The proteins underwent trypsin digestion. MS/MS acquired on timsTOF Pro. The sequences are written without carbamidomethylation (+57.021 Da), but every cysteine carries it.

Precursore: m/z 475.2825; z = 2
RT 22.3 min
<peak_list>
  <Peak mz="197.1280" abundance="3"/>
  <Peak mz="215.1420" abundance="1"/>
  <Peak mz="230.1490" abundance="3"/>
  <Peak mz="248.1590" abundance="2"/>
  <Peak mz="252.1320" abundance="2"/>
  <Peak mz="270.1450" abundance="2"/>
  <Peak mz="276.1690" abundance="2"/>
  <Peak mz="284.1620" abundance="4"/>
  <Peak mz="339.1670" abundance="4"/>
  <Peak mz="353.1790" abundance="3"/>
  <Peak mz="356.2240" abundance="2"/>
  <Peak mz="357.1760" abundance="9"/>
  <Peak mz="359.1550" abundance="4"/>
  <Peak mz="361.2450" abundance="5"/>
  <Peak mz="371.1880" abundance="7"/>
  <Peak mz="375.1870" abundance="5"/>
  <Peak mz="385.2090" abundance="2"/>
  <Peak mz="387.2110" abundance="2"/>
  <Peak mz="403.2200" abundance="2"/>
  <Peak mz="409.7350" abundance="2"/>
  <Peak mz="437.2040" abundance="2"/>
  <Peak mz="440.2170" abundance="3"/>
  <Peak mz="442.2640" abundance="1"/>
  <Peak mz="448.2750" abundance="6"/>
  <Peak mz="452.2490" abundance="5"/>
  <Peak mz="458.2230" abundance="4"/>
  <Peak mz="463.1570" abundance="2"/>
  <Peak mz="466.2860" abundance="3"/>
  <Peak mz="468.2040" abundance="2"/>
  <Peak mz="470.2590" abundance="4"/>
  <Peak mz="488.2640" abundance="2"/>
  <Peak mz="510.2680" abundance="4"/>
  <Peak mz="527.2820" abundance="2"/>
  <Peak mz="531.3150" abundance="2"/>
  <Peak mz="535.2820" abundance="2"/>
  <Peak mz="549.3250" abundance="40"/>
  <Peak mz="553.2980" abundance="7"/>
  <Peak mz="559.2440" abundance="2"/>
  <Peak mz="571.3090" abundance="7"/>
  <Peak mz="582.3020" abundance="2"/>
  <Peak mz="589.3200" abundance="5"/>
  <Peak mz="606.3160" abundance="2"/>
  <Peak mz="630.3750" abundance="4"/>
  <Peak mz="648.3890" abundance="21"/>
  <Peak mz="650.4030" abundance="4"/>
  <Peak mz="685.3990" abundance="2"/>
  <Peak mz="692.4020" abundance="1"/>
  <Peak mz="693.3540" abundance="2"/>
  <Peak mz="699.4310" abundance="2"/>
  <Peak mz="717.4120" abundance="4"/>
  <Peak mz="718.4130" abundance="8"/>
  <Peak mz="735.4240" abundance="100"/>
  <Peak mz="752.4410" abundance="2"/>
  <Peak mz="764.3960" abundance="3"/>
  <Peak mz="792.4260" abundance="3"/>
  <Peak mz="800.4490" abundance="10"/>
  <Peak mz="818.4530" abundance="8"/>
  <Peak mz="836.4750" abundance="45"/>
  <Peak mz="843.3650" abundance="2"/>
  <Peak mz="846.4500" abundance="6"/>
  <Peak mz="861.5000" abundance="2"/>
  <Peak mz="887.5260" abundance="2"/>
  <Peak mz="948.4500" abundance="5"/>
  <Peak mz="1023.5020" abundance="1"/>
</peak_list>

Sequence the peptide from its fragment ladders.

Precursor (2+) at m/z 475.2825: neutral mass 948.550 Da.

From a start of water plus a proton (19.018), the y ions read from the C-terminal end:
y2 248.1590: +229.1412 = tentatively K + T, order unknown
y3 361.2450: +113.0860 = L/I
y4 448.2750: +87.0300 = S
y5 549.3250: +101.0500 = T
y6 648.3890: +99.0640 = V
y7 735.4240: +87.0350 = S
y8 836.4750: +101.0510 = T
Going from the last y ion to the whole peptide (MH+): 113.08 = L/I

b series from the N-terminal end, starting value H+ (1.007):
b2 215.1420: +214.1347 = tentatively L/I + T, order unknown
b? 589.3200: +374.1780 = residues not identified by this step
From the end of the b ladder to the whole peptide (MH+, less water): 342.23 = residues not identified by this step

Sequence with mass gaps: LTSVTSL[229.1412]. Leu and Ile weigh the same, so both are written L.

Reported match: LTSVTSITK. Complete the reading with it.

- TK: calculated 229.143, observed 229.1412
Calculated mass 948.549 Da; observed 948.550 Da.

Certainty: high
Identified fragments: 197.1280: b2-H2O; 215.1420: b2; 230.1490: y2-H2O; 248.1590: y2; 284.1620: b3-H2O; 361.2450: y3; 375.1870: int(SVTS); 403.2200: int(TSIT); 409.7350: y8-H2O²⁺; 448.2750: y4; 531.3150: y5-H2O; 549.3250: y5; 571.3090: b6-H2O; 589.3200: b6; 630.3750: y6-H2O; 648.3890: y6; 717.4120: y7-H2O; 735.4240: y7; 818.4530: y8-H2O; 836.4750: y8